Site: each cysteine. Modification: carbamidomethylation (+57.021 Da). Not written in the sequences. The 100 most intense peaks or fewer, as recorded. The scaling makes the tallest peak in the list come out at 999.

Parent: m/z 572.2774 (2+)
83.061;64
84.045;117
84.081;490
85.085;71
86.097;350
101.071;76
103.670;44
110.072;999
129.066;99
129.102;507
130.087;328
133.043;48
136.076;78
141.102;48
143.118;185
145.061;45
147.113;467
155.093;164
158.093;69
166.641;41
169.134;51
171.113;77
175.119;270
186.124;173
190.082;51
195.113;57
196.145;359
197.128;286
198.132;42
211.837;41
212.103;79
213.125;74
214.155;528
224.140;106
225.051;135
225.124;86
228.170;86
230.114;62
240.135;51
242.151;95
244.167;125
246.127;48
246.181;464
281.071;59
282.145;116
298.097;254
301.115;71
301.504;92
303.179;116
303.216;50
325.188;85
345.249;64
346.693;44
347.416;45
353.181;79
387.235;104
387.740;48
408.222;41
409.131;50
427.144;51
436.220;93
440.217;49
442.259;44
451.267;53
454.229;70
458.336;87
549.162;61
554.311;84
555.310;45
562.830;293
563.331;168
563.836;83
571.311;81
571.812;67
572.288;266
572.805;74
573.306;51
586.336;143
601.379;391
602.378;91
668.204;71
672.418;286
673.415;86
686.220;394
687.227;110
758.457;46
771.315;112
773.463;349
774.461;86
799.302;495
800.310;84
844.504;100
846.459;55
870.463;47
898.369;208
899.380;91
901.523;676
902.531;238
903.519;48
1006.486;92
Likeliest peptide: HCESGDIVVK
Certainty: almost certain, 99%
Modifications: only the fixed ones
Formula: C47H78N14O17S
Theoretical neutral mass: 1142.5390 Da
Precursor mass error: +1.1 ppm
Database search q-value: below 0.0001
Organism: Streptomyces peucetius
Precursor neutral mass: 1142.540 Da
Residues whose order the peaks leave open: S4-D6
Fragment annotation: immonium E-H2O (84.045); immonium K-NH3 (84.081); immonium K-NH3 M+1 (85.085); immonium L/I (86.097); immonium H (110.072); y_1-H2O (129.102); y_1-NH3 (130.087); immonium C(cam) (133.043); y_1 (147.113); y_2-H2O (228.170); y_2 (246.181); b_2 (298.097); y_3 (345.249); b_3-H2O (409.131); b_3 (427.144); y_4 (458.336); b_6-H2O (668.204); b_6 (686.220); b_6 M+1 (687.227); b_7 (799.302); b_7 M+1 (800.310); y_8 (846.459); b_8 (898.369); b_8 M+1 (899.380); y_9 (1006.486)

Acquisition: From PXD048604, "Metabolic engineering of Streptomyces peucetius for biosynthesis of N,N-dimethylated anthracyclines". Sample species: Streptomyces peucetius subsp. caesius. Proteins were cut into peptides with trypsin. Measured on Q Exactive HF (HCD).